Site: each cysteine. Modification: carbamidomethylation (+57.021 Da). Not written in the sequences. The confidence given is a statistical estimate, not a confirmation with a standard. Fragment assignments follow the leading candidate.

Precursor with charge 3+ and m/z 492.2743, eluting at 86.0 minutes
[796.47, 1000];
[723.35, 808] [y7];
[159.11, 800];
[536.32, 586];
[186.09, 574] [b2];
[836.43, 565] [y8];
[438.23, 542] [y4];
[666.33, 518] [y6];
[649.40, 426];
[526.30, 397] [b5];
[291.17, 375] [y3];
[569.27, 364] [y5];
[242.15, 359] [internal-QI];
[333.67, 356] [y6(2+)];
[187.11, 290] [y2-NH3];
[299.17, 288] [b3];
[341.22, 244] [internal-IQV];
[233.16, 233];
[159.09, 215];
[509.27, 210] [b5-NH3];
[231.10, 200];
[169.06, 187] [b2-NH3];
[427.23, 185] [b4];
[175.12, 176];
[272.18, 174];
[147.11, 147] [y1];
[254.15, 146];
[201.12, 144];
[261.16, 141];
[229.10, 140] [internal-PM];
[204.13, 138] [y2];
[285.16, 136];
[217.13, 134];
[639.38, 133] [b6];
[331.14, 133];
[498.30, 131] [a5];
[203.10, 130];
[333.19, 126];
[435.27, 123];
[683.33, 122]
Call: GQIQVILGPMFSGK [99%]
Modified residues: none
Backbone bonds with an ion: 12 of 13
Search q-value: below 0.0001
Protein: Thymidine kinase, cytosolic (TK1, P04183)
Location: 19-32
Species: Homo sapiens
Neutral mass: 1473.801 Da
Residues the ladder does not order: G1-Q2
Likely also present: SVFLTFLR, charge 2, m/z 491.79; its peaks: y1 175.12, y3 435.27, y4 536.32, y5 649.40, y6 796.47

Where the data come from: The sample material stems from Homo sapiens. The proteins were cleaved with trypsin. Which instrument? Q Exactive.